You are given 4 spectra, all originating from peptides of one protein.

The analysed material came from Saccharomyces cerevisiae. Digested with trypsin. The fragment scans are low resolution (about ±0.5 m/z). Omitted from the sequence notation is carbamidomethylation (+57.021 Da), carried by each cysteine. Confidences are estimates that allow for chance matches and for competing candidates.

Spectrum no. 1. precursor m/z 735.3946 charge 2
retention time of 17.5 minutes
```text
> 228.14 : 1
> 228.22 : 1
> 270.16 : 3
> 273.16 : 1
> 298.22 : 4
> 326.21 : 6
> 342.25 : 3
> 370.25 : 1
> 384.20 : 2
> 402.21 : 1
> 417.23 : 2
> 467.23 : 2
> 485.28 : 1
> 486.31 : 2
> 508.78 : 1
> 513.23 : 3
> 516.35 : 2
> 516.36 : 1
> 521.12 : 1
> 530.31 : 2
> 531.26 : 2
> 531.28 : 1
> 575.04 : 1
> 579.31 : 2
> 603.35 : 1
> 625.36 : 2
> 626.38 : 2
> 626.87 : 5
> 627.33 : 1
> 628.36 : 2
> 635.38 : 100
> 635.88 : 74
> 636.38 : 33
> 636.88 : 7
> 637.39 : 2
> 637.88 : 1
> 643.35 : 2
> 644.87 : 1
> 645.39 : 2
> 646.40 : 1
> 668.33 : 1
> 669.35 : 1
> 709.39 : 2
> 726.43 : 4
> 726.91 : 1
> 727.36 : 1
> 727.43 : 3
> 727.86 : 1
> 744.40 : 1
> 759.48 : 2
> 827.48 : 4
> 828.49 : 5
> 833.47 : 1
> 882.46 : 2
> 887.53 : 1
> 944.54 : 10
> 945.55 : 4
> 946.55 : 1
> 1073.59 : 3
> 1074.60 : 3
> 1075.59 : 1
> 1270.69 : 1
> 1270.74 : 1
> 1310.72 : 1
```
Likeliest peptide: SIPVEGELEQLQK
How sure: very high
Also possible: none
Fragment matches: 635.38: y11^2, 944.54: y8, 726.43: p-H2O^2, 945.55: y8 iso1, 298.22: b3, 1073.59: y9, 270.16: a3, 626.38: y11-H2O^2, 516.35: y4, 645.39: y5

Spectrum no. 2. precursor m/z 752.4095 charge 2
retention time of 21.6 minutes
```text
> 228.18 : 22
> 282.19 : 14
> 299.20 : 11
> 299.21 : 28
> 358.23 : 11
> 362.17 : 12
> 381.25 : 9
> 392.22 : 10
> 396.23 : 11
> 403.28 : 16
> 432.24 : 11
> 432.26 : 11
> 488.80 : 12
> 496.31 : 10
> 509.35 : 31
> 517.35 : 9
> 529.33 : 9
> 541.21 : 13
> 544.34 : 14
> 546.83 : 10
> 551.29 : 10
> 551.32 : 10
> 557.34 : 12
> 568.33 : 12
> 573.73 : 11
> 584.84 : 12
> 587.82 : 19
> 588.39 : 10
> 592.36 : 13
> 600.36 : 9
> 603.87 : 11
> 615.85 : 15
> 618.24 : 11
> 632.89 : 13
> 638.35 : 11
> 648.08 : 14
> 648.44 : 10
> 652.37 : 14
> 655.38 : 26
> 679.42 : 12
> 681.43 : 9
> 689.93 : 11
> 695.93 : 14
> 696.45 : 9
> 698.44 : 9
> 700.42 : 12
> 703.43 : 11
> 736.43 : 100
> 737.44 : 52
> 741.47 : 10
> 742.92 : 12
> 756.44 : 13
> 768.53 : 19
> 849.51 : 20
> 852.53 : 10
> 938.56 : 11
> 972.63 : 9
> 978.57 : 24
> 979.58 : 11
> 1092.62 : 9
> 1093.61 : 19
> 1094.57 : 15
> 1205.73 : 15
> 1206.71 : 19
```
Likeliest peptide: NIAINEIGLYDLR
How sure: very high
Also possible: none
Fragment matches: 736.43: y6, 737.44: y6 iso1, 509.35: b5-NH3, 299.21: b3, 655.38: b6, 978.57: y8, 228.18: b2, 849.51: y7, 768.53: b7, 403.28: y3, 1205.73: y10, 282.19: b3-NH3, 679.42: y5, 638.35: b6-NH3, 938.56: b9, 979.58: y8 iso1, 546.83: y9^2, 1092.62: y9

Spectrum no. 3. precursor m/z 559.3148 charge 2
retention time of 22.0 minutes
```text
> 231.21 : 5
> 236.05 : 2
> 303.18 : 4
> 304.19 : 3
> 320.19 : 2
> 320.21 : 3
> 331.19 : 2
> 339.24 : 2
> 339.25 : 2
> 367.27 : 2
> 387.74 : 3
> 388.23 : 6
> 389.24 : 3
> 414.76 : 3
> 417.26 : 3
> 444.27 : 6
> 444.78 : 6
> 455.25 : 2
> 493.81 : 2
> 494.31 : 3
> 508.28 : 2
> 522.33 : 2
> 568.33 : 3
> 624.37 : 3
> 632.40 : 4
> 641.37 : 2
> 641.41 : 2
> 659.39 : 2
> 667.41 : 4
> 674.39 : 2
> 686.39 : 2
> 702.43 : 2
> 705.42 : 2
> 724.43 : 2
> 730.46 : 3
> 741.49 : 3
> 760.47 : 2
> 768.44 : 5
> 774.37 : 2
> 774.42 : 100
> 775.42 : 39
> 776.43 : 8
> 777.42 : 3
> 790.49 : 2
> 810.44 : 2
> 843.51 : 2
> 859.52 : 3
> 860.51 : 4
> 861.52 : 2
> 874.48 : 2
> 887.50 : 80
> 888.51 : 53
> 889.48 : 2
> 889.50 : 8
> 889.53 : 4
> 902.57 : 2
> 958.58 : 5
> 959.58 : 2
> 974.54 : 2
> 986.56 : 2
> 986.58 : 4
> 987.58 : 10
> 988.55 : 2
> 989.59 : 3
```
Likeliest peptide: YRPELDLVL
How sure: very high
Also possible: none
Fragment matches: 774.42: b6, 887.50: b7, 888.51: b7 iso1, 775.42: b6 iso1, 231.21: y2, 986.58: b8, 303.18: b2-NH3, 417.26: b3, 320.21: b2, 659.39: b5, 641.41: b5-H2O

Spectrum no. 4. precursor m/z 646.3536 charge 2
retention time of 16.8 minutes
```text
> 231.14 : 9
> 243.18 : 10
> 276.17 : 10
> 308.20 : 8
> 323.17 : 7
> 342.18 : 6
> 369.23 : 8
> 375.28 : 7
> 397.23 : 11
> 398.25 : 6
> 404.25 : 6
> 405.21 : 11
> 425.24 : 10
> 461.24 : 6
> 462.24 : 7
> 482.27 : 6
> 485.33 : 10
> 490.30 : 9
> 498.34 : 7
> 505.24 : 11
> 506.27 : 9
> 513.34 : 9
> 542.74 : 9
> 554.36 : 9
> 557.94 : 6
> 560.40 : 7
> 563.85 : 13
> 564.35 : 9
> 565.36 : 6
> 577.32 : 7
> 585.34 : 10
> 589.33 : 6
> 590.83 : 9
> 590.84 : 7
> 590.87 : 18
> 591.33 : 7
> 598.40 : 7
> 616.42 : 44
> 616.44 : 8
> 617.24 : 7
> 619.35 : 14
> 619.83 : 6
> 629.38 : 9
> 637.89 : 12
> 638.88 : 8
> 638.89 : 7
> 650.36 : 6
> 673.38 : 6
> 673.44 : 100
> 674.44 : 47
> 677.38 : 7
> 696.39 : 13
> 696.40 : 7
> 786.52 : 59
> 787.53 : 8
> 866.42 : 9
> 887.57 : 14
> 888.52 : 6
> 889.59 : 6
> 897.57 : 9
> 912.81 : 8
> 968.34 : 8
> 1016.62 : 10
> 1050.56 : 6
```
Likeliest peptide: FQETLGGLATVR
How sure: very high
Also possible: none
Fragment matches: 673.44: y7, 786.52: y8, 674.44: y7 iso1, 616.42: y6, 619.35: b5, 887.57: y9, 563.85: y11-H2O^2, 405.21: b3, 1016.62: y10, 276.17: b2, 506.27: b4, 787.53: y8 iso1, 375.28: y3, 591.33: a5, 598.40: y6-H2O, 888.52: y9 iso1

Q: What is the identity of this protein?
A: Metal resistance protein YCF1 (YCF1, P39109).